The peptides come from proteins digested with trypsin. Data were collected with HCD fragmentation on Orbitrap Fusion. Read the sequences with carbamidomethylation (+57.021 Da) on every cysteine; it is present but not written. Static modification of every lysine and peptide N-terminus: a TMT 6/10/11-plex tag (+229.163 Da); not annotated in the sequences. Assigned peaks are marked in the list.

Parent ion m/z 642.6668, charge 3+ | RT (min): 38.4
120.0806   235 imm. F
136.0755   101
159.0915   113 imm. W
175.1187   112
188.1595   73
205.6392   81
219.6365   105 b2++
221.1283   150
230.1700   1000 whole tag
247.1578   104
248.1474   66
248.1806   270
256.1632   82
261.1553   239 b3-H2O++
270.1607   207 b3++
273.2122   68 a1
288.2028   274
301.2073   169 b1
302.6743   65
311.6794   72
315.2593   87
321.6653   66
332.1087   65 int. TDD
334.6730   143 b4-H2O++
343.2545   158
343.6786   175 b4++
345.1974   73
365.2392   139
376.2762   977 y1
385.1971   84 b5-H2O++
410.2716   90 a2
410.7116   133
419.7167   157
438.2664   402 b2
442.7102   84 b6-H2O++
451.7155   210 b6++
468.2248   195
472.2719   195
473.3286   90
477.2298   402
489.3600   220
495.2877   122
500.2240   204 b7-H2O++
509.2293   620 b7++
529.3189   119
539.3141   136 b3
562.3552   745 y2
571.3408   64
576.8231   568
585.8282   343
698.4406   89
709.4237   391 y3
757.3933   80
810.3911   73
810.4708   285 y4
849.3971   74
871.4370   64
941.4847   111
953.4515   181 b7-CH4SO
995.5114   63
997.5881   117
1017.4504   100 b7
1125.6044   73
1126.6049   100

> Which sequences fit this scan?
1. AHTM[Oxidation]TDDVTFWK (prob. 99%)